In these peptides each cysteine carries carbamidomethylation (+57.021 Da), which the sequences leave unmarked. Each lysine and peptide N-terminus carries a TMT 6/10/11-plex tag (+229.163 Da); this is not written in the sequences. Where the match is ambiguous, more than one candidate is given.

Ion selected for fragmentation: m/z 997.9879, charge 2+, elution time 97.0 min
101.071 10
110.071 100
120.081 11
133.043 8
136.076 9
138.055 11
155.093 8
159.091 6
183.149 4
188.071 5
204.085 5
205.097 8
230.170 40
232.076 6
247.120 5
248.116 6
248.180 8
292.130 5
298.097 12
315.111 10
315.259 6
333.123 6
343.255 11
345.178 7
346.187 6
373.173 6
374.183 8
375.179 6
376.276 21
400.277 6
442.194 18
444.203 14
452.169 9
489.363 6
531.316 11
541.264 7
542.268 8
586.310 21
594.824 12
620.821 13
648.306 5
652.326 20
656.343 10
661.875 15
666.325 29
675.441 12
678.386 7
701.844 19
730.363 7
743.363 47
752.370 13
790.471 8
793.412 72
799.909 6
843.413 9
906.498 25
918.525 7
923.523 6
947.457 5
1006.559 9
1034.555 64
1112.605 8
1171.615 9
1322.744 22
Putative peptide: LGMFDIQHCATLSSW
ID confidence: very high
PTMs: only the fixed ones; Elemental formula: C86[13C]4H136N21[15N]O25S2; Theoretical neutral mass: 1993.9593 Da; Error: +1.0 ppm; Bond coverage: 13 of 14; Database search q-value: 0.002; Cleavage: one end was not made by the enzyme
Assignments:
- y1, 205.10
- y2, 292.13
- b1, 343.26
- b2, 400.28
- b3, 531.32
- b4, 678.39
- b5, 793.41
- b6, 906.50
- b7, 1034.56
- b8, 1171.62
- b8++, 586.31
- b9++, 666.33
- b10++, 701.84
- b11++, 752.37
- b11-H2O++, 743.36
- b12-H2O++, 799.91
- b13-H2O++, 843.41
- a1, 315.26
- a7, 1006.56
- int. CA, 232.08
- int. HC, 298.10
- int. CAT-H2O, 315.11
- int. CAT, 333.12
- Q immonium, 101.07
- H immonium, 110.07
- F immonium, 120.08
- C(cam) immonium, 133.04
- W immonium, 159.09
- cleaved tag, 230.17

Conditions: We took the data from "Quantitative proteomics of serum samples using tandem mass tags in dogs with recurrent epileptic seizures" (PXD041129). Organism(s): Canis lupus. Sample conditions: material: serum. The digestion used trypsin. What were the spectra measured on? Q Exactive.